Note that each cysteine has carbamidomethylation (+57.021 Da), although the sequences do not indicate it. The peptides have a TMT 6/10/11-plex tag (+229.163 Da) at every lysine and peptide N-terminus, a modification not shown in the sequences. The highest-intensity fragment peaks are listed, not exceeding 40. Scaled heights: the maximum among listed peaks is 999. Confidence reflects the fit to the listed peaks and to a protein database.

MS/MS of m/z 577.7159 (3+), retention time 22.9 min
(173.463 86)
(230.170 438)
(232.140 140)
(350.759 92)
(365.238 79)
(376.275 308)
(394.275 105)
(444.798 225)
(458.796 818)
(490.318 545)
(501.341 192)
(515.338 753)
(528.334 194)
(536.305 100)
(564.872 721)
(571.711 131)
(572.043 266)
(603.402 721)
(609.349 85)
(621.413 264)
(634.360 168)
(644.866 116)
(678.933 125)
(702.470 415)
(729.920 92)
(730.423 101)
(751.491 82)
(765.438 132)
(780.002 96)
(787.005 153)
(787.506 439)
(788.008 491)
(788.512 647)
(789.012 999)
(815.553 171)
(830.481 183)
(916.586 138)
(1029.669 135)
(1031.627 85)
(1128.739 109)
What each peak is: {"y1 +K": 376.275, "y2 +N": 490.318, "y3 +L": 603.402, "y4 +V": 702.470, "y5 +I": 815.553, "y7 +SE": 1031.627, "b2(2+) +KL": 350.759, "b3(2+) +S": 394.275, "b4 +E": 916.586, "b4(2+)": 458.796, "b5 +I": 1029.669, "b5(2+)": 515.338, "b6 +V": 1128.739, "b6(2+)": 564.872, "b7(2+) +L": 621.413, "parent-18(3+)": 571.711, "parent-17(3+)": 572.043, "tag ion": 230.170}
Ranking:
1. KLSEIVLNK | 99%
PTMs: only the fixed ones
Molecular formula: C71[13C]12H146N15[15N]3O20
Share of listed intensity explained: 56%
Source protein: Transketolase (CTHT_0066780, G0SGL7)
Position in protein: 360-368
Organism: Chaetomium thermophilum
Stretches of unproven order: K1-L2

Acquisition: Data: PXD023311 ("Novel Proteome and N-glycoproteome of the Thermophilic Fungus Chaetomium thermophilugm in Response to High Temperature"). The sample analysed here came from Thermochaetoides thermophila. Protein digestion was performed with trypsin. Fragment spectra were generated by HCD and measured on Q Exactive Plus.